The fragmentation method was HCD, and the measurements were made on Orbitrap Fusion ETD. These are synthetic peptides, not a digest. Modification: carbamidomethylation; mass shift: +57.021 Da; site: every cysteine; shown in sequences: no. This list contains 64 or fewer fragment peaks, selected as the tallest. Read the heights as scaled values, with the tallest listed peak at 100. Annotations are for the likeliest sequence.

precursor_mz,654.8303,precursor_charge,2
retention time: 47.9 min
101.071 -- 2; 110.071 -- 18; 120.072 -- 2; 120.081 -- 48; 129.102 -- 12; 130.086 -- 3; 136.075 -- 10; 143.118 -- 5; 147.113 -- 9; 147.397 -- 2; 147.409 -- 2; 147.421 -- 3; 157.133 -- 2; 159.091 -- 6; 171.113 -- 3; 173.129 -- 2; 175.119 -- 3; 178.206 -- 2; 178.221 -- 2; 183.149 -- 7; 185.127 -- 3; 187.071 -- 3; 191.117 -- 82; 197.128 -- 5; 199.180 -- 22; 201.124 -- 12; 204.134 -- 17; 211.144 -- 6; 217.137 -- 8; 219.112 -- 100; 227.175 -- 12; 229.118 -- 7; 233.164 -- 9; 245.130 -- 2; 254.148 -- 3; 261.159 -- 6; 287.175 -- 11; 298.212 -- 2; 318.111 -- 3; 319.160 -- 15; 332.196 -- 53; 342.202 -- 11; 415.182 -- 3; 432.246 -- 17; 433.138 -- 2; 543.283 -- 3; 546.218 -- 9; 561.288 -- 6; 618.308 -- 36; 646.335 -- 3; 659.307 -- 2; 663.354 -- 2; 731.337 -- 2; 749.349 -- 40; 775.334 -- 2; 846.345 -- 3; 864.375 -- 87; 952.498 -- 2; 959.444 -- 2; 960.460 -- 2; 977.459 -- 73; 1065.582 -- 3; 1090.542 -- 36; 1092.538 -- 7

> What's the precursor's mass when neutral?
Neutral mass = 2 × (m/z − 1.00728) = 1307.646 Da.

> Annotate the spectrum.
y1 at 147.113, y2 at 204.134, y3 at 319.160, y4 at 432.246, y5 at 561.288, y6 at 618.308, y7 at 749.349, y8 at 864.375, y9 at 977.459, y10 at 1090.542, b2 at 219.112, b3 at 332.196, y1-18 at 129.102, y1-17 at 130.086, y7-18 at 731.337, y9-18 at 959.444, a2 at 191.117, internal GE at 187.071, internal LL-28 at 199.180, internal LD-28 at 201.124, internal LL at 227.175, internal LD at 229.118, internal FL-28 at 233.164, internal FL at 261.159, internal MGE at 318.111, internal LLD at 342.202, internal GELD at 415.182, internal DMGE at 433.138, F immonium at 120.081, y9-18 iso1 at 960.460

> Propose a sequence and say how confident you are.
AFLLDMGELDGK [99%]

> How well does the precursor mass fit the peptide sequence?
Error +2.2 ppm vs. calculated m/z 654.8288.

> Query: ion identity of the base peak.
The annotation at m/z 219.112 is b2, which stands for the first 2 residues (AF), charge 1+.